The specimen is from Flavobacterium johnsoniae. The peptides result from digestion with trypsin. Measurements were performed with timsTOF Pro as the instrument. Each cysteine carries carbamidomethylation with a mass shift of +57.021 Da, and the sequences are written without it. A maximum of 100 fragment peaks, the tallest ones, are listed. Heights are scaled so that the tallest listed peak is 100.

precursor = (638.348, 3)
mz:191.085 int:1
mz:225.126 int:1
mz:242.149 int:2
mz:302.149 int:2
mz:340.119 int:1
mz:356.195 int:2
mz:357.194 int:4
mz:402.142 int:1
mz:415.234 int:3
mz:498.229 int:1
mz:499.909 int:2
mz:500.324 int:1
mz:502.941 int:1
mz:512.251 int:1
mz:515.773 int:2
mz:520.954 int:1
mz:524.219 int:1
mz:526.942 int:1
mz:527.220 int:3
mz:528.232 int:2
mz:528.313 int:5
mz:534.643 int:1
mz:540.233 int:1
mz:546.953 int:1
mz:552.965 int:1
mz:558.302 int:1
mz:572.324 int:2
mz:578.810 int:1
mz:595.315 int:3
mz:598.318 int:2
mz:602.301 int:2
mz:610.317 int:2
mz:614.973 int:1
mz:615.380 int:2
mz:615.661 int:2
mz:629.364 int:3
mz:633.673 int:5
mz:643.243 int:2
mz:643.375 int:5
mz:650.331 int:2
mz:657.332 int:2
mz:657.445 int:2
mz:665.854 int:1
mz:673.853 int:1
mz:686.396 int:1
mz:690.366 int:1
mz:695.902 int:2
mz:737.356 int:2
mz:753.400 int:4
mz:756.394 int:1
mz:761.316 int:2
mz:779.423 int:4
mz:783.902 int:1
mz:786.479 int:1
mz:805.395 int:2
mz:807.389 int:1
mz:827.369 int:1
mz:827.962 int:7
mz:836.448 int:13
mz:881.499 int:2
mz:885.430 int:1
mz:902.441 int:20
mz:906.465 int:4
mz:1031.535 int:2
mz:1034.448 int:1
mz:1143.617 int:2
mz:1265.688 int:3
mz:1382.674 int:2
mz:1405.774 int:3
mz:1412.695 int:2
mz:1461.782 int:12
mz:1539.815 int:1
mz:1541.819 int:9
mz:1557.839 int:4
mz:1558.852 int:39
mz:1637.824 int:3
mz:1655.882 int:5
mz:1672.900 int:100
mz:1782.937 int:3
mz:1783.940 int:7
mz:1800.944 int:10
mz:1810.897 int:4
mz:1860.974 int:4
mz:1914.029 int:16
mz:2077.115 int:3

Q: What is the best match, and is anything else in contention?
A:
* LQNPGFLLKPDMNANIK (prob. 0.99)

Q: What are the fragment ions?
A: 690.366 is y6 | 805.395 is y7 +D | 902.441 is y8 +P | 515.773 is y9^2 +K | 1143.617 is y10 +L | 572.324 is y10^2 | 1557.839 is y14 | 779.423 is y14^2 | 836.448 is y15^2 +N | 242.149 is b2 +LQ | 356.195 is b3 +N | 657.332 is b6 +PGF | 1539.815 is b14 | 885.430 is y8-NH3 | 1782.937 is y16-NH3 | 225.126 is b2-NH3 | 753.400 is b7-NH3

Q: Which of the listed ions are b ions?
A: b2, b3, b6 and b14.

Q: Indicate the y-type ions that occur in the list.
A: y6, y7, y8, y9, y10, y14 and y15.